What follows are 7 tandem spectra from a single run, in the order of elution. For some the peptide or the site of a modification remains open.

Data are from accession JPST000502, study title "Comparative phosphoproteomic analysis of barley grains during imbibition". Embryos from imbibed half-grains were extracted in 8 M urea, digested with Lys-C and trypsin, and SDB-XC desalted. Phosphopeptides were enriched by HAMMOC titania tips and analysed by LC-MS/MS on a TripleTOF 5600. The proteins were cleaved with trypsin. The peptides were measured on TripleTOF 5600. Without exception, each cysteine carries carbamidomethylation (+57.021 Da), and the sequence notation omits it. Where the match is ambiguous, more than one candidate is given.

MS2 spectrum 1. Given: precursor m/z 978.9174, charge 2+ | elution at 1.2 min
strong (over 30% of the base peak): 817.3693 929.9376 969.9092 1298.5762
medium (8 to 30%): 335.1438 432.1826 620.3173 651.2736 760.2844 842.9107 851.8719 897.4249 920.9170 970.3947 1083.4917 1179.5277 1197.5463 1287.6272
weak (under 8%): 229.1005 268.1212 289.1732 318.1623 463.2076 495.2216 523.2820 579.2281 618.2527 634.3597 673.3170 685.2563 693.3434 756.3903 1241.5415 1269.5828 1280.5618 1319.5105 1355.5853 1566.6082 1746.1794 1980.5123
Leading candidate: VGS[Phospho]PTHTNSSMGTPFSNR (strong)
Modified residues: phosphorylation on S3 | Formula: C77H122N25O31PS | Backbone bonds with an ion: 5 of 17 | Precursor neutral mass: 1955.820 Da
Fragment ions:
- prec-98^2+, 929.94
- prec-18^2+, 969.91
- y12, 1298.58
- y15^2+, 817.37
- y5, 620.32
- y11, 1197.55
- y10, 1083.49
- prec-17^2+, 970.39
- y16-98^2+, 851.87
- y11-18, 1179.53
- y12-18, 1280.56
- b13-18, 1319.51

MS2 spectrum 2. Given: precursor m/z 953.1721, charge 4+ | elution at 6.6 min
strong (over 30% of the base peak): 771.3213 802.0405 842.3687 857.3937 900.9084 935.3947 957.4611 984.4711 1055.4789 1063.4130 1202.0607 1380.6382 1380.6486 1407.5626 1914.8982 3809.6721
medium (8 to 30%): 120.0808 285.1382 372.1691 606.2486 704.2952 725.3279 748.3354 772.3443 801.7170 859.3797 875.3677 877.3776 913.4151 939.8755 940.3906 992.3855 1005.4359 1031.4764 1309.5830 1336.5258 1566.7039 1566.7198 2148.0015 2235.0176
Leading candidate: FHSPSS[Phospho]PTAAGSEAPASSFLSFADPLDAAAAGGGHGACR (moderate) or FHSPS[Phospho]SPTAAGSEAPASSFLSFADPLDAAAAGGGHGACR (very weak)
Precursor neutral mass: 3808.659 Da
Fragment ions for the first candidate:
- prec, 3809.67
- b14, 1407.56
- y19^2+, 900.91
- y12, 1055.48
- y20^2+, 957.46
- y15, 1380.65
- b10, 1063.41
- y25^2+, 1202.06
- y8, 771.32
- y9, 842.37
- y18^2+, 857.39
- y10, 913.42
- y25^3+, 801.72
- y16^2+, 748.34
- y17, 1566.70
- b20^2+, 1005.44
- b9, 992.39
- y22, 2148.00
- b18^2+, 875.37
- y23, 2235.02
- b19-18^2+, 939.88
- b13, 1336.53
- b2, 285.14
- b14^2+, 704.30
- b14-98, 1309.58
- b3, 372.17
- immonium F, 120.08

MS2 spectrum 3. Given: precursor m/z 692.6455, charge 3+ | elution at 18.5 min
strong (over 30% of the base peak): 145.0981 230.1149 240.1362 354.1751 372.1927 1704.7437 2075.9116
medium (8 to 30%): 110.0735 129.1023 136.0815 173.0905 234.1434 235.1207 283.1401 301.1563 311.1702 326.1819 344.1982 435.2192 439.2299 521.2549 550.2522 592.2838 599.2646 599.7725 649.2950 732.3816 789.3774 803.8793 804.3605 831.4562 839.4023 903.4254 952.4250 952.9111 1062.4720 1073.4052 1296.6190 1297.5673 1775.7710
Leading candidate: TAGAAPAAAPHSWGS[Phospho]LDSNSK (strong) or TAGAAPAAAPHS[Phospho]WGSLDSNSK (very weak)
Modified residues: phosphorylation on S15 | Formula: C85H131N26O33P | Backbone bonds with an ion: 8 of 20 | Precursor neutral mass: 2074.915 Da
Fragment ions for the first candidate:
- y16, 1704.74
- b3, 230.11
- b5-18, 354.18
- b5, 372.19
- a2, 145.10
- int. AAP, 240.14
- int. AAPA, 311.17
- y16-98^2+, 803.88
- immonium H, 110.07
- b2, 173.09
- b4, 301.16
- y4, 435.22
- y15^2+, 804.36
- y19^2+, 952.43
- y17, 1775.77
- y10-98, 1062.47
- int. PH, 235.12
- y8-98, 789.38
- y2, 234.14
- y12-98, 1296.62
- y1-18, 129.10
- b4-18, 283.14
- y5, 550.25
- y17-98^2+, 839.40
- y19-98^2+, 903.43

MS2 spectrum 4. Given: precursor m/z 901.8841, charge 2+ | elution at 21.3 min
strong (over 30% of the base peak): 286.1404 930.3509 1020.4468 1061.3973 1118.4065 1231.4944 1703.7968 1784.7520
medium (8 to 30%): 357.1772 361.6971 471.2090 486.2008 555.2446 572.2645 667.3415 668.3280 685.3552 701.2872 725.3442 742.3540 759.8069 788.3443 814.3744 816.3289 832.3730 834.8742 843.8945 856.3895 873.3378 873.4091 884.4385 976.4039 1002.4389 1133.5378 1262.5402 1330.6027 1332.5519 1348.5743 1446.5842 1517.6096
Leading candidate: DAVANTLGMGGDNTS[Phospho]TAK (weak) or DAVANTLGMGGDNTS[Phospho]ATK (very weak) or DAVANTLGMGGDNTSAT[Phospho]K (very weak)
Precursor neutral mass: 1801.754 Da
Fragment ions for the first candidate:
- y11, 1118.41
- y9, 930.35
- y11-98, 1020.45
- b3, 286.14
- y10, 1061.40
- y12, 1231.49
- y13, 1332.55
- b9, 873.41
- b6, 572.26
- y14, 1446.58
- y15, 1517.61
- b8-17, 725.34
- b7, 685.36
- y12-98, 1133.54
- y8, 873.34
- b7-17, 668.33
- b4, 357.18
- b9-17, 856.39
- b7-18, 667.34
- y6, 701.29
- y4, 486.20
- b6-17, 555.24
- y7, 816.33
- y9-98, 832.37

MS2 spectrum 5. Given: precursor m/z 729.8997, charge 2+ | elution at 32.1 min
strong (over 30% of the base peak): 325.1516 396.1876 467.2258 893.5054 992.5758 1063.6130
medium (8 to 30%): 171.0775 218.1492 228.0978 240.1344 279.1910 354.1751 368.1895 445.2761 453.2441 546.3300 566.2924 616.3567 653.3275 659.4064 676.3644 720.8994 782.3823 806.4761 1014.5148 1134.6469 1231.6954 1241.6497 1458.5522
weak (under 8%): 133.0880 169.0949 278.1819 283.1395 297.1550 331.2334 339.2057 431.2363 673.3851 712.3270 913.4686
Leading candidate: [Acetyl]-AGGPAAVSFLTNIAK (very strong)
Modified residues: acetylation on the N-terminus | Formula: C66H107N17O20 | Backbone bonds with an ion: 13 of 14 | Precursor neutral mass: 1457.785 Da
Fragment ions:
- y8, 893.51
- y9, 992.58
- b6, 467.23
- b5, 396.19
- b4, 325.15
- y10, 1063.61
- y7, 806.48
- b7, 566.29
- y12, 1231.70
- y12^2+, 616.36
- y5, 546.33
- y6, 659.41
- b3, 228.10
- y4, 445.28
- b11, 1014.51
- a5, 368.19
- b13, 1241.65
- y11, 1134.65
- int. PAA, 240.13
- y2, 218.15
- b9-18, 782.38
- b2, 171.08
- prec-18^2+, 720.90
- b8, 653.33
- b10, 913.47
- y14^2+, 673.39
- a4, 297.16
- int. GGPA, 283.14
- int. PA, 169.09
- y3, 331.23

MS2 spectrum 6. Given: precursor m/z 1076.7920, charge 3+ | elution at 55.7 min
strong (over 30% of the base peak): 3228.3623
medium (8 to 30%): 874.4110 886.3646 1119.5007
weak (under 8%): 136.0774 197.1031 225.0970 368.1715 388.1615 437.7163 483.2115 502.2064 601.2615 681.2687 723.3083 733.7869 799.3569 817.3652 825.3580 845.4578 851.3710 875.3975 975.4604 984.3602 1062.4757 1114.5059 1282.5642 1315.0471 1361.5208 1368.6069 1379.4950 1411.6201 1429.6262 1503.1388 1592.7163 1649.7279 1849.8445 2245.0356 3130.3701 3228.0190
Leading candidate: SHYGGVSES[Phospho]PPSNSIGYFYGSTPENHSYK (moderate) or SHYGGVS[Phospho]ESPPSNSIGYFYGSTPENHSYK (very weak)
Precursor neutral mass: 3227.354 Da
Fragment ions for the first candidate:
- prec, 3228.36
- b9-98, 886.36
- y7, 874.41
- y10, 1119.50
- y11, 1282.56
- y14, 1649.73
- y20, 2245.04
- b2, 225.10
- y8, 975.46
- y12, 1429.63
- b6, 601.26
- y16, 1849.84
- b3, 388.16
- y13, 1592.72
- y9, 1062.48
- b5, 502.21
- immonium Y, 136.08
- b14-98, 1368.61
- b9, 984.36
- b13-18, 1361.52
- y14^2+, 825.36
- y12-18, 1411.62
- a2, 197.10
- b13-18^2+, 681.27
- b14^2+, 733.79
- b17-98^2+, 851.37
- y20-17^2+, 1114.51

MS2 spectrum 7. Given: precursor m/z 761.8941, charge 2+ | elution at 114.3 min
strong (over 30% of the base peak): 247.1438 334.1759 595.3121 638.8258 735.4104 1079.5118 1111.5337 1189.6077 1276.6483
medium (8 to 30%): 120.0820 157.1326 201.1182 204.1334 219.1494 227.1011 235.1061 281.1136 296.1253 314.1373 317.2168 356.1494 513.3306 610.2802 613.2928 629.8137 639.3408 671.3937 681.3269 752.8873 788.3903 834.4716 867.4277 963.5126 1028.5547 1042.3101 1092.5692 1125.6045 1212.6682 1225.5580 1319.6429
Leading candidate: VFSPEEVSAM[Oxidation]ILGK (very strong)
Modified residues: oxidation on M10 | Formula: C68H111N15O22S | Backbone bonds with an ion: 8 of 13 | Precursor neutral mass: 1521.774 Da
Fragment ions:
- y11, 1189.61
- y11^2+, 595.31
- y12, 1276.65
- y12^2+, 638.83
- y7, 735.41
- b3, 334.18
- b2, 247.14
- y9, 963.51
- int. PE, 227.10
- y8, 834.47
- a2, 219.15
- y10, 1092.57
- prec-18^2+, 752.89
- immonium F, 120.08
- y2, 204.13
- b12, 1319.64
- y12-18^2+, 629.81
- int. FS, 235.11
- y3, 317.22
- b7, 788.39
- y10-64, 1028.55